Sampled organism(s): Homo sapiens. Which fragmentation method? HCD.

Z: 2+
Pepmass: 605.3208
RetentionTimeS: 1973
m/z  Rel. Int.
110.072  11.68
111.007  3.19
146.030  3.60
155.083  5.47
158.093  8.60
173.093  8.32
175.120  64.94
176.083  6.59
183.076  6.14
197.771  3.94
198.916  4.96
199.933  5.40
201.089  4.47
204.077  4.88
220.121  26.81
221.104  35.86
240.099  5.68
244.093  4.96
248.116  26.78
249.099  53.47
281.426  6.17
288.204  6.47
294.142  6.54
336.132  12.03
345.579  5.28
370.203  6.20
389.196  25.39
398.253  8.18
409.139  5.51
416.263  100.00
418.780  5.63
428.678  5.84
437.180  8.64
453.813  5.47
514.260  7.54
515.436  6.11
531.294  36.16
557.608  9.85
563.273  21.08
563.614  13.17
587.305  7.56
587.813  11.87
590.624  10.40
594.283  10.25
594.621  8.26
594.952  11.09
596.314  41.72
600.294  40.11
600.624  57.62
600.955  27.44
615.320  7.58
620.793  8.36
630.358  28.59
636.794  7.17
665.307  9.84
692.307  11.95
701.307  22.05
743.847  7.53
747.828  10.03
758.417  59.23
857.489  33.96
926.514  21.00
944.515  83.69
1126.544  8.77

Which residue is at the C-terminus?
That is arginine (R).

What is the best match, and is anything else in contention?
QHSVQVDQLR (prob. 99%)

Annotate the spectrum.
110.072: imm H
158.093: y1-NH3+
175.120: y1+
244.093: DQ internal
248.116: b2-H2O+
249.099: b2-NH3+
288.204: y2+
336.132: b3-NH3+
398.253: y3-H2O+
416.263: y3+
514.260: y4-NH3+
531.294: y4+
596.314: parent-H2O++
630.358: y5+
758.417: y6+
857.489: y7+
926.514: y8-H2O+
944.515: y8+

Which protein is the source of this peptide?
NF-kappa-B essential modulator (IKBKG, Q9Y6K9), residues 194 to 203.

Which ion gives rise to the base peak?
m/z 416.263 is identified as y3+, representing the last 3 residues (QLR), charge 1+.

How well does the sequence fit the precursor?
The computed m/z is 605.3204; the error is therefore +0.7 ppm.

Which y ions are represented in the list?
y1, y2, y3, y4, y5, y6, y7 and y8.